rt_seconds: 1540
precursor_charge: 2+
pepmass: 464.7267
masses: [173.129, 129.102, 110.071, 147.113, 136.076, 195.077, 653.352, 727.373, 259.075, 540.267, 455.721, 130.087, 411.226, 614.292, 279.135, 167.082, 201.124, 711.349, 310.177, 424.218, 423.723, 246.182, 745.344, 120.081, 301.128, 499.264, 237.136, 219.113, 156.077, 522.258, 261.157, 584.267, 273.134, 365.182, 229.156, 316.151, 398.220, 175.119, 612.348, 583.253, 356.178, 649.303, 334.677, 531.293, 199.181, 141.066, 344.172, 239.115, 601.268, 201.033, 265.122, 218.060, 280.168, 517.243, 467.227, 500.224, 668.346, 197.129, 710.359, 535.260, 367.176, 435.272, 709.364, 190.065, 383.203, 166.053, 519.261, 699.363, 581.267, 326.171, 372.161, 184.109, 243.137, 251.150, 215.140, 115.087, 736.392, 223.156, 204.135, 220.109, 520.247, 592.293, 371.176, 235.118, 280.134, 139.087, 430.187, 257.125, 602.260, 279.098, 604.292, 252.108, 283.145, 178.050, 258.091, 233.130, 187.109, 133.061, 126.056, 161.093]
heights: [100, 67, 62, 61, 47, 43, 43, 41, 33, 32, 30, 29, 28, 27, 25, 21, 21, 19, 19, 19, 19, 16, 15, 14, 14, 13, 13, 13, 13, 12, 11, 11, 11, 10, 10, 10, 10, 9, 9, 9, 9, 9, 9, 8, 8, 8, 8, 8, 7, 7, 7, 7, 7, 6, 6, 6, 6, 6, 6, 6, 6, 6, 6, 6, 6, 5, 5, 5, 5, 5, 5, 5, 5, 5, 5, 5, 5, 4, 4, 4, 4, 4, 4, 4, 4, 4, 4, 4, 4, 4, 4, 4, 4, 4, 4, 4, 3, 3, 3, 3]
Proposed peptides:
#1 QM(+15.99)IETYK	very strong
Modifications: oxidation on M2; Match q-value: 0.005; Protein match: Complement C3a.1 precursor (c3a.1, A0A8M1P7C1); Position in protein: 303-309; Observed mass: 927.439 Da; Order not fixed by the main ion series: Q1-M2
Marked peaks: 129.102 -> y1-H2O, 130.087 -> y1-NH3, 136.076 -> Y immonium, 147.113 -> y1, 258.091 -> b2-H2O, 259.075 -> b2-NH3, 310.177 -> y2, 371.176 -> b3-H2O, 372.161 -> b3-NH3, 411.226 -> y3, 455.721 -> prec-H2O^2+, 500.224 -> b4-H2O, 522.258 -> y4-H2O, 540.267 -> y4, 601.268 -> b5-H2O, 653.352 -> y5, 736.392 -> y6-CH4SO

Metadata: Biological source: Danio rerio. Tissue lysis in NP-40 buffer, reduction/alkylation, protein aggregation capture on magnetic beads, trypsin/LysC digestion, C18 desalting; nanoLC 50 cm C18, 195 min gradient, Orbitrap Exploris 480 DDA Top15 HCD. Sample details: material: gut; genotype: wild type. Digestion enzyme: trypsin. The measurements used Orbitrap Exploris 480 as the mass spectrometer and HCD for fragmentation.